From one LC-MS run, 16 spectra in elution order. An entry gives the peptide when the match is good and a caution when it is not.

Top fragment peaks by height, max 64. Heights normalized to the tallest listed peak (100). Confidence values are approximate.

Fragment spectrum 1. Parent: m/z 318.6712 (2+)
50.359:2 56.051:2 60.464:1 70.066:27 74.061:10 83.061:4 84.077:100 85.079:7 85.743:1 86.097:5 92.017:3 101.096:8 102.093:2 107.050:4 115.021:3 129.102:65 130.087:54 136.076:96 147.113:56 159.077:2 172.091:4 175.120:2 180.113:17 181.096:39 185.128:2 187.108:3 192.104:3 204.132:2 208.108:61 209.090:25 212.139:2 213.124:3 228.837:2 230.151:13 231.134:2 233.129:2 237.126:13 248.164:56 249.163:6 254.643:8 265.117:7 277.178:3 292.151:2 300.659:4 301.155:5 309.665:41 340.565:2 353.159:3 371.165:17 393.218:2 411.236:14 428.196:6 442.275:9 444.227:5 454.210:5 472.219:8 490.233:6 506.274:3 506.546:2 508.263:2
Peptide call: none found

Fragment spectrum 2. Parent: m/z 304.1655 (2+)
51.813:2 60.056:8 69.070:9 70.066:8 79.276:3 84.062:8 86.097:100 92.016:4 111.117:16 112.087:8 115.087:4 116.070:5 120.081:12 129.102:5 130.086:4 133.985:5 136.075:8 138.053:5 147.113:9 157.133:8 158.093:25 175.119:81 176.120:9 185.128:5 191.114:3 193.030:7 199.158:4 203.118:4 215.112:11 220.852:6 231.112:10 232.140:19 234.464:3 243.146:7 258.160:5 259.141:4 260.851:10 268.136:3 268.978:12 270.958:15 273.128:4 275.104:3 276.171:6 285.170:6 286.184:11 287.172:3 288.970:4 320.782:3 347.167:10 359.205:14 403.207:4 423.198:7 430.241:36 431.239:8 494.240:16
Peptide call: unassigned

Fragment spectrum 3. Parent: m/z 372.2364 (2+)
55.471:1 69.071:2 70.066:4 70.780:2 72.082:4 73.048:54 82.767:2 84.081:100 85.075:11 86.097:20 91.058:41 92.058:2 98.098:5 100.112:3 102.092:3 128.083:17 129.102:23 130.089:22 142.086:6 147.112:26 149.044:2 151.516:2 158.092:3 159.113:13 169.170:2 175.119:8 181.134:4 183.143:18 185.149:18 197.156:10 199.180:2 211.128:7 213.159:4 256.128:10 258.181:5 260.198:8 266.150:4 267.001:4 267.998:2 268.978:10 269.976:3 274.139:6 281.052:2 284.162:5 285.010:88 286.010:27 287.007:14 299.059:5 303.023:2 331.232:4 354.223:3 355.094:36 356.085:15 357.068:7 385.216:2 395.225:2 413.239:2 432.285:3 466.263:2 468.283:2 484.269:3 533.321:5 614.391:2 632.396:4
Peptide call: no confident match

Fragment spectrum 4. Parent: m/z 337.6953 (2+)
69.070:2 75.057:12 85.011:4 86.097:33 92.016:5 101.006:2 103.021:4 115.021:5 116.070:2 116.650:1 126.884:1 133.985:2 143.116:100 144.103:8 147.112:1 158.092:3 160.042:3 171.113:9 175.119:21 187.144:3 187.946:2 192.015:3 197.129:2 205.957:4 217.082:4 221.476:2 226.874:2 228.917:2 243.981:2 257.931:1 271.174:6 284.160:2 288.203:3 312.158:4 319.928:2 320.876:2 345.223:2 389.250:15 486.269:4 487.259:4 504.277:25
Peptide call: unidentified

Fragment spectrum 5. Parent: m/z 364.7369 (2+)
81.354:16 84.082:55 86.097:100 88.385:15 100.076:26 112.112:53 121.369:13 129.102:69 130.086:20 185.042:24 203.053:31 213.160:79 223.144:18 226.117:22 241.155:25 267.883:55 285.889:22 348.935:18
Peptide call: no confident match

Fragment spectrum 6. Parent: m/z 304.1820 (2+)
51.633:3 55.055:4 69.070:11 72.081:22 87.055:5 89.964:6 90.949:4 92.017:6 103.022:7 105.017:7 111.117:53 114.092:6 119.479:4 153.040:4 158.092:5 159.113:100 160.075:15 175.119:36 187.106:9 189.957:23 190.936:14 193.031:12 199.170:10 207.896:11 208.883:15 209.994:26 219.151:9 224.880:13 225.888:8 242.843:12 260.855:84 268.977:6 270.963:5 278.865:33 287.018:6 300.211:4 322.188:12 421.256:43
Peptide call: not identified

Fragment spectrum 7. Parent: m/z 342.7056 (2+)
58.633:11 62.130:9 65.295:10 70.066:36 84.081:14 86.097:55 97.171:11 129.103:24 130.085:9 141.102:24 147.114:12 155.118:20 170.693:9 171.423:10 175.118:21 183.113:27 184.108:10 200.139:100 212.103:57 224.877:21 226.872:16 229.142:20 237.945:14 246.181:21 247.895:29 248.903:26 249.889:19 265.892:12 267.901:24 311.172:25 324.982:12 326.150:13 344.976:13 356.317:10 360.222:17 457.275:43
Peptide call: no peptide assigned

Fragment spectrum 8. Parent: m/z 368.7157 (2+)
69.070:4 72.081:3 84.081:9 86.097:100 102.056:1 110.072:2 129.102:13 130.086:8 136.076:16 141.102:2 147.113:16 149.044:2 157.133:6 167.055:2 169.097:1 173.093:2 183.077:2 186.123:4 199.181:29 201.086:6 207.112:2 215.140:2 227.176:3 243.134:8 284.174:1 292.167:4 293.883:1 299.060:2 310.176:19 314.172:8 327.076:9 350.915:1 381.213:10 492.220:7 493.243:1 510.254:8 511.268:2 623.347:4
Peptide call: not identified

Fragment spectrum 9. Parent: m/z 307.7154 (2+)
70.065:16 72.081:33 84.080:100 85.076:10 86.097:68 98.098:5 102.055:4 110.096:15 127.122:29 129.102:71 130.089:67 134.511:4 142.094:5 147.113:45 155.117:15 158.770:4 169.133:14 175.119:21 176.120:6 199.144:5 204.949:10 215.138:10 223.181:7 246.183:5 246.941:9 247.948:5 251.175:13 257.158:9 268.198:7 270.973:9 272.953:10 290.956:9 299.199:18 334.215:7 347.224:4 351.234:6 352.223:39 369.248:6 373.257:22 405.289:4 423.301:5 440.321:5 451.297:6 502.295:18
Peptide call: unknown

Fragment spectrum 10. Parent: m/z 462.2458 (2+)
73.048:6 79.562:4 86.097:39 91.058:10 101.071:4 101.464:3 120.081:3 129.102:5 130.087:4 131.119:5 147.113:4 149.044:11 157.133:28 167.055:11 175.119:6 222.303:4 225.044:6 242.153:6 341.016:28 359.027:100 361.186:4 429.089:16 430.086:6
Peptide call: no reliable match

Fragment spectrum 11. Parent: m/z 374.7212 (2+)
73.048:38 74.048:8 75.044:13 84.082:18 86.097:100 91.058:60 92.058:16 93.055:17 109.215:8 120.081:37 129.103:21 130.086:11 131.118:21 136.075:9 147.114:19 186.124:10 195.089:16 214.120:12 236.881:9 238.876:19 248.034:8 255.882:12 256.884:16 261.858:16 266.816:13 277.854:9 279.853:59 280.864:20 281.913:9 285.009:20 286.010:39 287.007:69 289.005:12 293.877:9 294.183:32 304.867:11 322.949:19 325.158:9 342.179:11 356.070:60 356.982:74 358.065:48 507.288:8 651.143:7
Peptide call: no confident match

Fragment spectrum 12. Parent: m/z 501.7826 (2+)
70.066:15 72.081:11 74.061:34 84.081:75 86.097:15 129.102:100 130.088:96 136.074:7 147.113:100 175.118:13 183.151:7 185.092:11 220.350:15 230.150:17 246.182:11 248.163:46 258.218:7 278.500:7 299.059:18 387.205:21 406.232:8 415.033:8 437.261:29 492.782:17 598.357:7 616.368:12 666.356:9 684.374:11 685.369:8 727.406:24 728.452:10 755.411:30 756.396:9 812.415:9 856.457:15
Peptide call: no confident match

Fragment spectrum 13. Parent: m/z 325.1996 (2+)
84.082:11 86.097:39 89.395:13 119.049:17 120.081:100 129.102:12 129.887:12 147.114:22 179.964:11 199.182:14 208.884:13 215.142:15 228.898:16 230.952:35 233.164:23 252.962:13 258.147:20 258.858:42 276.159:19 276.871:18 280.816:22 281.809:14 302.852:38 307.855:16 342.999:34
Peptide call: no confident match

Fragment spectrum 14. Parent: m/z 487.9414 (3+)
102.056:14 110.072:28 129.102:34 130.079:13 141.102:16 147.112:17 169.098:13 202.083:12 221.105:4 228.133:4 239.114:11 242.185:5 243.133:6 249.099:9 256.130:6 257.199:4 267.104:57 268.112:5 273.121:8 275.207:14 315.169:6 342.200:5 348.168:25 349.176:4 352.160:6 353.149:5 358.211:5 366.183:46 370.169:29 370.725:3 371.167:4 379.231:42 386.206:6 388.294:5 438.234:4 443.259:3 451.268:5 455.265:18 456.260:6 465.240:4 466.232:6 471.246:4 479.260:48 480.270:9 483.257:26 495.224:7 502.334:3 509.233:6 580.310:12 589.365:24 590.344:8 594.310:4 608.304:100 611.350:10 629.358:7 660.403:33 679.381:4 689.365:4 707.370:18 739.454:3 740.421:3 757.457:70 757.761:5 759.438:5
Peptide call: none found
Part of the spectrum fits: HEVLEVPASNIKK [z=3] - y1 at 147.11 | y2 at 275.21 | y3 at 388.29 | b4 at 479.26 | y4 at 502.33 | y5 at 589.37 | b5 at 608.30 | y6 at 660.40 | b6 at 707.37 | y7 at 757.46

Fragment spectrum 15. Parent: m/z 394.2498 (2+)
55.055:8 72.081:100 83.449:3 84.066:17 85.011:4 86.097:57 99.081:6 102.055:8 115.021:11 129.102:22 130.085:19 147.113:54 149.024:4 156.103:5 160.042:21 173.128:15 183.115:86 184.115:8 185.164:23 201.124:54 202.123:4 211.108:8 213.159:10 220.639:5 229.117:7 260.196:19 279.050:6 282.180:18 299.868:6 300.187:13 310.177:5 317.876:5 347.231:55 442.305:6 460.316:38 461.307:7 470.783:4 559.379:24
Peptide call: EVVLSIK
ID confidence: 0.90
Alternatives: -
Formula: C36H66N8O11
Bonds covered: 5 of 6
Peak annotations: y1 +K at 147.11 | y2 +I at 260.20 | y3 +S at 347.23 | y4 +L at 460.32 | y5 +V at 559.38 | b2 +EV at 229.12 | y1-H2O at 129.10 | y1-NH3 at 130.09 | y4-H2O at 442.31 | b2-H2O at 211.11 | b3-H2O at 310.18 | a1 at 102.06 | a2 at 201.12 | a3 at 300.19 | internal VL-CO at 185.16 | internal VL at 213.16 | immonium V at 72.08 | immonium L/I at 86.10

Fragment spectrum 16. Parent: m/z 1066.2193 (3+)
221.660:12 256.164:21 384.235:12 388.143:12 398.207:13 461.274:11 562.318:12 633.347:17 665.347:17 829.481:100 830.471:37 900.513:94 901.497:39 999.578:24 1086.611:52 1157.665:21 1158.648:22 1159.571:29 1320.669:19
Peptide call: no reliable match

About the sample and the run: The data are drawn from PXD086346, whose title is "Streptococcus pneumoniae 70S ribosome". This one is from Streptococcus pneumoniae TIGR4. Sample details: strain: TIGR4; material: purified 70S ribosome; genotype: wild type; extract: in-gel trypsin digest, three gel slices. Enzyme used for proteolysis: trypsin. What were the spectra measured on? Q Exactive HF.